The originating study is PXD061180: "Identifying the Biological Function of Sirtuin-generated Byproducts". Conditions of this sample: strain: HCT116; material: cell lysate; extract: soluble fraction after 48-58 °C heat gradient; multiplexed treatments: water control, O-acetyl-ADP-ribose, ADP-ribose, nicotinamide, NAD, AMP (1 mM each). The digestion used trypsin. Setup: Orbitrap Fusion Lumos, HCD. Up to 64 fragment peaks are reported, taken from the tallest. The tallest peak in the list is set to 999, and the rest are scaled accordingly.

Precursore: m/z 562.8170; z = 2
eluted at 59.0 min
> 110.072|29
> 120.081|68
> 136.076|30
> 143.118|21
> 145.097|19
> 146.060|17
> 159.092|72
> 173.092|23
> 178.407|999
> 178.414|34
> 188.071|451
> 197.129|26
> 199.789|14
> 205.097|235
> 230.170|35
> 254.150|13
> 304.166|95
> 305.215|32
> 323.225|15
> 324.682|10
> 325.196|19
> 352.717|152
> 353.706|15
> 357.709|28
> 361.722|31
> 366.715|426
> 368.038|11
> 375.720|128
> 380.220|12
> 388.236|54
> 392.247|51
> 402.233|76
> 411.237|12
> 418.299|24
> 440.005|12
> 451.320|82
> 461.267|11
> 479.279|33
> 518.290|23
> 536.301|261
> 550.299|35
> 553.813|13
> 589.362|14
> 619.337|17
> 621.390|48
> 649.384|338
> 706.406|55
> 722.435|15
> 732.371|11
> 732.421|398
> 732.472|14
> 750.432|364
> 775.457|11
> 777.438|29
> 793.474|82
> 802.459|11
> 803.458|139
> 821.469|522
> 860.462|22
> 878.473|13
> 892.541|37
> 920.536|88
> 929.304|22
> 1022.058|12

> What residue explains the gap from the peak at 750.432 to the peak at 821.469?
With a residue mass of 71.037, alanine (A) matches the gap of 71.037.

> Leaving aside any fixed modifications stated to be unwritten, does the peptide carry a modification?
Yes. Present: a TMTpro tag on the N-terminus.

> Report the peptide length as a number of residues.
Number of residues: 8.

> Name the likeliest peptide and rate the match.
[+304.2071]-SSGLTAVW
P(correct): 0.99
Lower-ranked matches: none found

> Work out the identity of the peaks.
y1 at 205.10, y2 at 304.17, b1 at 392.25, b2 at 479.28, b3 at 536.30, b4 at 649.38, b5 at 750.43, b6 at 821.47, b7 at 920.54, b2-H2O at 461.27, b3-H2O at 518.29, b5-H2O at 732.42, b6-H2O at 803.46, a4 at 621.39, a5 at 722.44, a6 at 793.47, a7 at 892.54, precursor-H2O++ at 553.81, int. TA-CO at 145.10, int. TA at 173.09, imm. W at 159.09, tag ion at 305.22

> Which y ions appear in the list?
y1 and y2.

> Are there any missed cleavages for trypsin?
Zero.

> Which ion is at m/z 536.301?
Assignment for m/z 536.301: b3, i.e. the first 3 residues (SSG), charge 1+.

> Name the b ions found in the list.
b1, b2, b3, b4, b5, b6 and b7.